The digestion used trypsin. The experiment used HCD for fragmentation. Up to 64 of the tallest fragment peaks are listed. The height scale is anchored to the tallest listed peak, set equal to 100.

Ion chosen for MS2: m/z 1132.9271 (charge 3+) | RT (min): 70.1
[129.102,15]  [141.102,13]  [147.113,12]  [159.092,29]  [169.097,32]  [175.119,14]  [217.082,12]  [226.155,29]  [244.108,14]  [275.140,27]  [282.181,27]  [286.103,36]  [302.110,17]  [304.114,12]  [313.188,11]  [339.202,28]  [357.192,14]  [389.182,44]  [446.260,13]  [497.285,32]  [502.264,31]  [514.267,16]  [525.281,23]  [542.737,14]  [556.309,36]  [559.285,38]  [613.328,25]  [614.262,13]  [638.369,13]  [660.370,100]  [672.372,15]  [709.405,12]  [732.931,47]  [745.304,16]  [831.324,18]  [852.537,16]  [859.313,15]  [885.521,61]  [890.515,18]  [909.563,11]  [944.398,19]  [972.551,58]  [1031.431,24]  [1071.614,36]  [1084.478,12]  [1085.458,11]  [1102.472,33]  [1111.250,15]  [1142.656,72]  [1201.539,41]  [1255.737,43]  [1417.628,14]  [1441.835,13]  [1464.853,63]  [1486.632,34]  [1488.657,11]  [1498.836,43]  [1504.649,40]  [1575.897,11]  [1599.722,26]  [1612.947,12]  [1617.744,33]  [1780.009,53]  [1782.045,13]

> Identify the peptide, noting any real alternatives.
- (+43.01)-GSNMFNHLSAVSESIPALGWIAVSPKPGPYVK	90%

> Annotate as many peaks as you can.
[(660.370, "y6"), (1142.656, "y11"), (885.521, "y8"), (972.551, "y9"), (1780.009, "y17"), (1255.737, "y12"), (1498.836, "y14"), (1201.539, "b11"), (1504.649, "b14"), (1071.614, "y10"), (286.103, "int(SES-H2O)"), (1486.632, "b14-H2O"), (1102.472, "b10"), (1617.744, "b15"), (169.097, "int(PA)"), (159.092, "immonium W"), (226.155, "int(PK)"), (339.202, "int(PALG)"), (282.181, "int(IPA)"), (1599.722, "b15-H2O"), (1031.431, "b9"), (525.281, "int(PALGW)"), (944.398, "b8"), (831.324, "b7"), (890.515, "y17++"), (302.110, "b3"), (514.267, "int(PGPYV)"), (129.102, "y1-H2O"), (244.108, "int(GW)"), (357.192, "int(LGW)"), (542.737, "b10-H2O++"), (1417.628, "b13"), (638.369, "int(PALGWI)"), (141.102, "int(PA-CO)"), (1441.835, "y13"), (1084.478, "b10-H2O"), (217.082, "int(SE)"), (147.113, "y1"), (304.114, "int(SES)"), (313.188, "int(SPK)"), (1085.458, "b10-NH3")]

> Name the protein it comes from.
Adenylyl cyclase-associated protein 2 (CAP2, P40123), residues 126 to 157.

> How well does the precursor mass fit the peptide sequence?
The mass error is +7.6 ppm, as the calculated m/z is 1132.9185.

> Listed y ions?
y1, y6, y8, y9, y10, y11, y12, y13, y14 and y17.